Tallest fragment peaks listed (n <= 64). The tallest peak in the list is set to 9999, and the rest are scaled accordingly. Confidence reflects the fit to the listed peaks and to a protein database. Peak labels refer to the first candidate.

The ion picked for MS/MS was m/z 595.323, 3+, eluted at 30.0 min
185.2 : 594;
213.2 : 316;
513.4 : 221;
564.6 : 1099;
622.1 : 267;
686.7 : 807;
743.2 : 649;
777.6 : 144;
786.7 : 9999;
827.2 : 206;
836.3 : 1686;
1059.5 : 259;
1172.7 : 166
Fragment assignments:
- y4, 513.4
- y9^2, 564.6
- y10^2, 622.1
- y11^2, 686.7
- y12^2, 743.2
- y13^2, 786.7
- y14^2, 836.3
- b2, 213.2
- a2, 185.2
ID: IVSIEDTREVELPQR - confident, 99%
Elemental formula: C76H130N22O27 | Monoisotopic mass: 1782.9476 Da | Matched intensity: 95% | Neutral mass: 1782.947 Da

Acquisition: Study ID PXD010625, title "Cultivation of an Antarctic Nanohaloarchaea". Experimental condition: run type: fraction series; organism: Candidatus Nanohaloarchaeum antarcticus with Halorubrum lacusprofundi (enrichment co-culture); material: cells (whole cell protein extract); extract: SDS-PAGE gel slice, in-gel trypsin digest; fraction: gel slice 175-315 kDa. The proteins had been digested by trypsin. Which instrument? Orbitrap Fusion Lumos. Fragment m/z values are accurate only to about 0.5.